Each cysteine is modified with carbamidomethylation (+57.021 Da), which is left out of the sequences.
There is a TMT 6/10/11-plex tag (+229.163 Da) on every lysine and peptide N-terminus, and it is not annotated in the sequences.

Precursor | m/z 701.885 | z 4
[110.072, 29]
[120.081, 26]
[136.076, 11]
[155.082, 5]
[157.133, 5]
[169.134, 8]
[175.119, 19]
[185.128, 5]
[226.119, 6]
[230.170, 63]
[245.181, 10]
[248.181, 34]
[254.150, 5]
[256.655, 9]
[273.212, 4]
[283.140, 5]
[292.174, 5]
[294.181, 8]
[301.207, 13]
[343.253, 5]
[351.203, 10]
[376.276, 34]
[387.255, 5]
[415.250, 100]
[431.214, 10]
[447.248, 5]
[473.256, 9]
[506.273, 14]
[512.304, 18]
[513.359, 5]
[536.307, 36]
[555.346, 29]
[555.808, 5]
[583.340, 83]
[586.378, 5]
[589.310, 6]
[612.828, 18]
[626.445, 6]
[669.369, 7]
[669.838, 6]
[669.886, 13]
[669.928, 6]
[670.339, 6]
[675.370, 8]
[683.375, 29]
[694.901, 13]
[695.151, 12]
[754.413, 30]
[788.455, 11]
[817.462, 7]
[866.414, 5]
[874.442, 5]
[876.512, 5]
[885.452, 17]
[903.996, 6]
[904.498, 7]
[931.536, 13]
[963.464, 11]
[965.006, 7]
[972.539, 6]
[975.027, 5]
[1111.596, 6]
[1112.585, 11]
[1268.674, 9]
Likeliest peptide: ANPAPPVGPALGQHGVNIMAFCK
Estimated confidence: 0.99
Matched intensity: 66%
Cleavages seen: 13 of 22
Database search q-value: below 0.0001
Measured neutral mass: 2803.511 Da
Order not shown by the fragments: P5-V7, G8-H14, G15-V16
Peak assignments: b2 (415.25), b4 (583.34), cleaved tag (230.17), y2 (536.31), y1 (376.28), y4 (754.41), Imm-H (110.07), y3 (683.38), a4 (555.35), Imm-F (120.08), b3 (512.30), y5 (885.45), b1 (301.21), y7 (1112.59), PPVG internal (351.20), y9 (1268.67), PPV internal (294.18), b17++ iso1 (904.50), y16++ (965.01), GPA internal (226.12), b17++ (904.00), y19++ (1111.60), PVG internal (254.15), a2 (387.26), GP internal (155.08), AL internal (185.13), AL-CO internal (157.13), NPA internal (283.14), b7 (876.51), a1 (273.21)

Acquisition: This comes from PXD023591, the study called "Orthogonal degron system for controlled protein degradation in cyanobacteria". The sample was obtained from Synechococcus elongatus PCC 7942 = FACHB-805. The sample: strain: PCC 7942; method: TMT labelling, nanoLC-MS/MS Q Exactive HF-X, HCD DDA; mixed conditions: uninduced, 2 h induced, 4 h induced degron system (3 replicates each). Enzymatic digestion was performed using trypsin.